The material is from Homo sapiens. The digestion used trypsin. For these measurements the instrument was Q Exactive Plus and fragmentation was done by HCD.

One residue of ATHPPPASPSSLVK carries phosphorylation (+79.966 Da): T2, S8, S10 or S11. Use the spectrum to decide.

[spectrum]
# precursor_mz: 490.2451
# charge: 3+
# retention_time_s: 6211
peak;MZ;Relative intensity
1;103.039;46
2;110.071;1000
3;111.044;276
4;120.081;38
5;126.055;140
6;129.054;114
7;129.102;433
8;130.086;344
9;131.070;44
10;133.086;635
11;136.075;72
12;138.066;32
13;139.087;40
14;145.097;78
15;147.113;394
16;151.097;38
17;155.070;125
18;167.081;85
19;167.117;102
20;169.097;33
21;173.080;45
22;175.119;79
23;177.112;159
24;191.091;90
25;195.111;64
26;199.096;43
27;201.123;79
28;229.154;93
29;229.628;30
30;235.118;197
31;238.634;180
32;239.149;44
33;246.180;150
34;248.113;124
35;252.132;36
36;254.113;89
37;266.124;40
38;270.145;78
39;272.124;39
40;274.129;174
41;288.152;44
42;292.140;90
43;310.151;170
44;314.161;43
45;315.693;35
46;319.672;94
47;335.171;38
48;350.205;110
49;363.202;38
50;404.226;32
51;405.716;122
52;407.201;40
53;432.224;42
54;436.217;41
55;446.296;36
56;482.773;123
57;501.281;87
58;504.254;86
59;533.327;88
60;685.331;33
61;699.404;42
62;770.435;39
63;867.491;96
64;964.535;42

The modification sits at S8, so the peptide is ATHPPPAS(ph)PSSLVK. Ion(s) y6++ at 315.693 and y5+ at 533.327: match for S8, no match for S10. The ions y6++ at 315.693, y4+ at 446.296 and y5+ at 533.327 fit S8 and not S11. Putting the modification on S8 matches b3+ at 310.151, b4+ at 407.201 and b5+ at 504.254; putting it on T2 does not.

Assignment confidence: very strong
Peak identities: {"110.071": "imm H", "129.102": "y1-H2O+", "130.086": "y1-NH3+", "145.097": "a2+", "147.113": "y1+", "167.117": "int PP-CO", "169.097": "int PA", "195.111": "int PP", "201.123": "int SL", "229.154": "y2-NH3+", "235.118": "int HP", "246.180": "y2+", "254.113": "int PSS-H2O", "270.145": "int SSL-H2O", "272.124": "int PSS", "288.152": "int SSL", "292.140": "b3-H2O+", "310.151": "b3+", "315.693": "y6++", "350.205": "y7-H3PO4++", "363.202": "int PPPA", "407.201": "b4+", "446.296": "y4+", "482.773": "y10-H3PO4++", "504.254": "b5+", "533.327": "y5+", "699.404": "y7-H3PO4+", "770.435": "y8-H3PO4+", "867.491": "y9-H3PO4+", "964.535": "y10-H3PO4+"}